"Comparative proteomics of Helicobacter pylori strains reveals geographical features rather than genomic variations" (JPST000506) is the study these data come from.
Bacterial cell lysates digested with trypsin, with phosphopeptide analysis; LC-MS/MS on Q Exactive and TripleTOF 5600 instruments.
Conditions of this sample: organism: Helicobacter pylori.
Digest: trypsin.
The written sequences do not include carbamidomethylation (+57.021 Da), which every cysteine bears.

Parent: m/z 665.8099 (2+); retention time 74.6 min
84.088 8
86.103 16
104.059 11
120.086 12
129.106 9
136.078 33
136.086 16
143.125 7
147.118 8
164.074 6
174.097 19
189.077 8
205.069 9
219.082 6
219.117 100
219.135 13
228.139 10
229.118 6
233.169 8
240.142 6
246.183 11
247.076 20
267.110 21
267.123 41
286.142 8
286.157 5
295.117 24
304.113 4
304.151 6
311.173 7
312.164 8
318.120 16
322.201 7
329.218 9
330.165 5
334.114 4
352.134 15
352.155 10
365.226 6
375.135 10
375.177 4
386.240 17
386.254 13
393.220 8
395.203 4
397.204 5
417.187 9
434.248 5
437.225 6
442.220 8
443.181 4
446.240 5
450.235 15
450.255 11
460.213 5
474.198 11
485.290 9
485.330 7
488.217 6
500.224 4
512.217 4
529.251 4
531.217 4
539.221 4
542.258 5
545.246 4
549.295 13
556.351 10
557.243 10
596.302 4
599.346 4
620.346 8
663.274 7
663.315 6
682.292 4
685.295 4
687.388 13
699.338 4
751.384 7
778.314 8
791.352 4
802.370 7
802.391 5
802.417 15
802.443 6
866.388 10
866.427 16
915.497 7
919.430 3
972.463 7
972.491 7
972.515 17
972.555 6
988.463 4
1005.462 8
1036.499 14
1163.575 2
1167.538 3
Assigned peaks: y1 = 147.118, y2 = 246.183, y3 = 393.220, y4 = 450.235, y5 = 549.295, y6 = 620.346, y7 = 751.384, y8 = 866.427, y10 = 1036.499, y11 = 1167.538, b2 = 295.117, b3 = 352.134, y1-18 = 129.106, y3-64 = 329.218, y4-64 = 386.240, y6-64 = 556.351, y7-64 = 687.388, y8-64 = 802.417, y9-64 = 915.497, y10-64 = 972.515, b3-18 = 334.114, a2 = 267.110, internal AVG = 228.139, internal GID = 286.142, internal AVGM(ox) = 375.177, internal MGID = 417.187, imm(Y) = 136.078
Proposed peptides: {"YMGIDMAVGM(ox)VK": "99%"}
PTMs: oxidation on M10; Precursor mass error: -5.9 ppm; Explained intensity: 34%; Bond coverage: 11 of 11; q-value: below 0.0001; Protein match: Fructose-bisphosphate aldolase (fba, P56109)